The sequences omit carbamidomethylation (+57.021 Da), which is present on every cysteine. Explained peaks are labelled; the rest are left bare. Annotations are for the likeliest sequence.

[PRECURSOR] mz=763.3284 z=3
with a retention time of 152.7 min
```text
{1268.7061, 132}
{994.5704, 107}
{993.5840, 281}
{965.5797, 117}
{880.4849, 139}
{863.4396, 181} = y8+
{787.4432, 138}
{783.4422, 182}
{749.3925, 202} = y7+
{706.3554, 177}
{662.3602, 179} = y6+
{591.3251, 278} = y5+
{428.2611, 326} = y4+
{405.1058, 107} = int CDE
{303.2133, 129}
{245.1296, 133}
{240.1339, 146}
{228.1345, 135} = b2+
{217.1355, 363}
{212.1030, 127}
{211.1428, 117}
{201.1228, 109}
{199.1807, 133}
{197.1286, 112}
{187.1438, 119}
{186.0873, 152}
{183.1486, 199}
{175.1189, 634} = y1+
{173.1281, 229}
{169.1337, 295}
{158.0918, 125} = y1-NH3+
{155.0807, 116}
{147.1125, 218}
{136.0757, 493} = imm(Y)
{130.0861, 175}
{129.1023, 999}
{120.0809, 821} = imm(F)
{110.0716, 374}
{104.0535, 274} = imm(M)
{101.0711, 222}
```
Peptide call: LNCDEFAMGSGNENSAYGPVR
Conf.: very likely
Molecular formula: C94H142N28O35S2; Precursor mass error: -0.0 ppm; Cleavages seen: 7 of 20; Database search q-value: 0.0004; Organism: Bordetella bronchiseptica; Observed mass: 2286.963 Da; Order not shown by the fragments: L1-N2, C3-E13, G18-V20

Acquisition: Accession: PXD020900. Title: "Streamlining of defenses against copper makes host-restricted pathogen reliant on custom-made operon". Sample source (organism): Bordetella bronchiseptica. French press lysis; ultracentrifugation into soluble and insoluble fractions; short SDS-PAGE stacking, one gel slice per sample, in-gel trypsin digestion; nanoLC C18 500 mm, 170 min gradient; Q Exactive HCD top-15 DDA. The sample: material: cells; medium: Stainer-Scholte medium. Cleaved with trypsin. MS/MS acquired on Q Exactive.